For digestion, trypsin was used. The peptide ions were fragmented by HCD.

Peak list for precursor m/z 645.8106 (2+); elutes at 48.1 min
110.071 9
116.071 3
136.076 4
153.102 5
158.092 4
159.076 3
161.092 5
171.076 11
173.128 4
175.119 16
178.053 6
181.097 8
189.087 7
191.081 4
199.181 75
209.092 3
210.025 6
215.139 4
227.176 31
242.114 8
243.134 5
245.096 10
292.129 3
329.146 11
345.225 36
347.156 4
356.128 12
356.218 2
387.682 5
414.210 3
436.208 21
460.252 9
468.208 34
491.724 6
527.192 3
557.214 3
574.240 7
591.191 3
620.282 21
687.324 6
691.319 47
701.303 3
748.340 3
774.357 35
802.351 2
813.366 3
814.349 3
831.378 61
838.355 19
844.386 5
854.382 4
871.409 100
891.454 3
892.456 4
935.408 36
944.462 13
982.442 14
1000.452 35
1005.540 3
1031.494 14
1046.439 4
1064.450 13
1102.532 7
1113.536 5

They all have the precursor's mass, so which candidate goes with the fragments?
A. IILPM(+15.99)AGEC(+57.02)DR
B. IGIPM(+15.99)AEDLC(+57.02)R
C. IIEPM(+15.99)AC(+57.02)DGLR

It's C: IIEPM(+15.99)AC(+57.02)DGLR. Looking at matched b and y ions, we get 3 for A, 1 for B and 12 for C.

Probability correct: 0.99
Marked peaks: 175.119: y1 | 345.225: y3 | 460.252: y4 | 620.282: y5 | 691.319: y6 | 838.355: y7 | 935.408: y8 | 468.208: y8^2+ | 1064.450: y9 | 227.176: b2 | 356.218: b3 | 831.378: b7 | 158.092: y1-17 | 774.357: y7-64 | 871.409: y8-64 | 436.208: y8-64^2+ | 1000.452: y9-64 | 1046.439: y9-18 | 1113.536: y10-64 | 813.366: b7-18 | 199.181: a2 | 215.139: int IE-28 | 243.134: int IE | 245.096: int PM(+15.99) | 591.191: int PM(+15.99)AC(+57.02)D